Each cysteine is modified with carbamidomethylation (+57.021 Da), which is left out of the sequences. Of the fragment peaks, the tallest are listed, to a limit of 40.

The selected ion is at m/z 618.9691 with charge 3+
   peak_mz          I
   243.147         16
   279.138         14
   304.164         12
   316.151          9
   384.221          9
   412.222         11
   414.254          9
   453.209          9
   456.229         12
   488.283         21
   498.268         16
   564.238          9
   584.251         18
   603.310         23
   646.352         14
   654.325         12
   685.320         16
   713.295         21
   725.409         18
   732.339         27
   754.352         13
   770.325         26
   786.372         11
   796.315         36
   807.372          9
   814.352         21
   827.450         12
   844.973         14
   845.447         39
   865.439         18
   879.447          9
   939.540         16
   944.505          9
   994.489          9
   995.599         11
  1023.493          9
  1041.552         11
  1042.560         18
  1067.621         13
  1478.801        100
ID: HSIDMETPVLEDALER, confident
Elemental formula: C78H127N21O29S | Explained intensity: 27% | Backbone bonds with an ion: 9 of 15 | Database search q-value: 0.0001 | Residues whose order the peaks leave open: H1-D4, L10-E11, A13-L14, E15-R16
Annotated peaks: y_2 = 304.16 | y_4 = 488.28 | y_5 = 603.31 | y_7 = 845.45 | y_8 = 944.51 | y_9 = 1041.55 | b_4 = 453.21 | b_5 = 584.25 | b_6 = 713.30 | b_7 = 814.35 | internal SID = 316.15

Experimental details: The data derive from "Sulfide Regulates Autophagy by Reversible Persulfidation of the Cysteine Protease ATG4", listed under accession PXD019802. The origin of the sample is Arabidopsis thaliana. The proteins were cleaved with trypsin. Data were collected on TripleTOF 5600.